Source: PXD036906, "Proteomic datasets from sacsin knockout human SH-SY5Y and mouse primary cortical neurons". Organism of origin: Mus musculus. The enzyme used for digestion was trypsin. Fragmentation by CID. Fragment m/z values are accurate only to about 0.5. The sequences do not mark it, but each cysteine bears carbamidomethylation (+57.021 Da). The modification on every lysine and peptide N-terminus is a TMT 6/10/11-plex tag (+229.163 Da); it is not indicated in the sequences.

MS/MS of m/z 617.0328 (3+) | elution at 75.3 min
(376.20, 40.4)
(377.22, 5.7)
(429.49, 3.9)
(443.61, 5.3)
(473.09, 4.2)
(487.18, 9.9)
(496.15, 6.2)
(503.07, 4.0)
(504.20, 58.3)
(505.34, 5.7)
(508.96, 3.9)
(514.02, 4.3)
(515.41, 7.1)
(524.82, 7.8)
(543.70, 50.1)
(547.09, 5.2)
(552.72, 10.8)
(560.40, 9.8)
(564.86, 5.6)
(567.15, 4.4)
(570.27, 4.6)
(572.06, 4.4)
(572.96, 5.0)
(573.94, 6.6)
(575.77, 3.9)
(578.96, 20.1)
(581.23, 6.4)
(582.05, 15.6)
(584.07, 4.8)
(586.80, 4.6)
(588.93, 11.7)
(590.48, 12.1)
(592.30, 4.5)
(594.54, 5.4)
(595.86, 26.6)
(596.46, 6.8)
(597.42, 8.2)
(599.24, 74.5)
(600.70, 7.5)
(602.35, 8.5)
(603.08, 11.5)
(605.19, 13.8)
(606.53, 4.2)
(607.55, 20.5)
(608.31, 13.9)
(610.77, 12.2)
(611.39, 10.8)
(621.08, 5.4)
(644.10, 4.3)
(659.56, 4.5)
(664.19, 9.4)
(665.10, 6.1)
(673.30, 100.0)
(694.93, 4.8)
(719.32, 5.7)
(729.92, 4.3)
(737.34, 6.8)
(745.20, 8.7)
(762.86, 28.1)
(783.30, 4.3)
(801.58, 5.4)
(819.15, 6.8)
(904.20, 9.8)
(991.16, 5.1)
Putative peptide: DIYPSVSLQIQK
How sure: 99%
Other possibilities: n/a
Modifications: only the fixed ones
Formula: C79[13C]8H143N17[15N]2O24
Precursor mass error: +0.2 ppm
Matched intensity: 50%
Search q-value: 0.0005
Neutral mass: 1848.077 Da
Annotated peaks:
376.20 y1+
377.22 y1+ isotope
473.09 y6++
487.18 y2-NH3+ or b7-H2O++
504.20 y2+
505.34 y2+ isotope
543.70 b8-H2O++
552.72 b8++
599.24 y3-H2O+
603.08 b3-H2O+
621.08 b3+
664.19 b10-H2O++
673.30 b10++
745.20 y4+
904.20 b6+